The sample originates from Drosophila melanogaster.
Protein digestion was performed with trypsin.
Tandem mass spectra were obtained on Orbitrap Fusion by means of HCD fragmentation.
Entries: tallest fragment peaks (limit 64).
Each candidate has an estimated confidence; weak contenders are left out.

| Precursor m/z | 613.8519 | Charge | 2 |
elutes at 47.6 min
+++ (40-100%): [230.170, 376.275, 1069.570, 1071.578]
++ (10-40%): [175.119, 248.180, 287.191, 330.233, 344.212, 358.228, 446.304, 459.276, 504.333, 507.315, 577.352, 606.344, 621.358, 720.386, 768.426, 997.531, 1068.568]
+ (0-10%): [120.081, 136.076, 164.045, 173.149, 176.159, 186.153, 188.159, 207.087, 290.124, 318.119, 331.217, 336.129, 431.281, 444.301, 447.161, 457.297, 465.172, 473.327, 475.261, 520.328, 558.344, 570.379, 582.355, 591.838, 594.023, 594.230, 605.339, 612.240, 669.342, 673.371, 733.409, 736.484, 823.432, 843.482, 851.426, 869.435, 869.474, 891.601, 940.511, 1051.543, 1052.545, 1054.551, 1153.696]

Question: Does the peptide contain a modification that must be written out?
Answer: Yes. What should be reported: a TMT 6/10/11-plex tag on the N-terminus and a TMT 6/10/11-plex tag on K7.

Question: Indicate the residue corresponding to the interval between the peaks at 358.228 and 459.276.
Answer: Observed 101.048, residue mass 101.048, matched to threonine (T).

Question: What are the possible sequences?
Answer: (tmt)-GATFNMK(tmt)
Reliability: confident, 99%

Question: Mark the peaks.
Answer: 120.081: immonium F; 230.170: tag ion; 287.191: b1; 330.233: a2; 358.228: b2; 376.275: y1; 431.281: a3; 459.276: b3; 507.315: y2; 605.339: prec-17^2; 606.344: b4; 621.358: y3; 720.386: b5; 768.426: y4; 823.432: a6; 851.426: b6; 869.474: y5; 940.511: y6

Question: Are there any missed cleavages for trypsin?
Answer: Zero.

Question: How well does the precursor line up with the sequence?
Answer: The deviation from the calculated m/z of 613.8520 is -0.2 ppm.